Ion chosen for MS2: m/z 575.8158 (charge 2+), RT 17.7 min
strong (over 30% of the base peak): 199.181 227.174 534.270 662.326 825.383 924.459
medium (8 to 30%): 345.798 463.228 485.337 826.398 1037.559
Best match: LLVYQAAC[Propionamide]AK
Reliability: leaning, 70%
What each peak is:
227.17 → b2
825.38 → y7
199.18 → a2
924.46 → y8
662.33 → y6
534.27 → y5
463.23 → y4

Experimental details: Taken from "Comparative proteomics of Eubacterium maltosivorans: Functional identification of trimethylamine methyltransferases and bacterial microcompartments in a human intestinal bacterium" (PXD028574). Organism(s): Eubacterium maltosivorans. Recorded for this sample: material: cells; medium: basal medium with 2.5 g/L peptone and 2.5 g/L yeast extract; treatment: carnitine; dose: 20 mM; time: late exponential phase. For digestion, trypsin was used. Instrument: Orbitrap Exploris 480; fragmentation: HCD.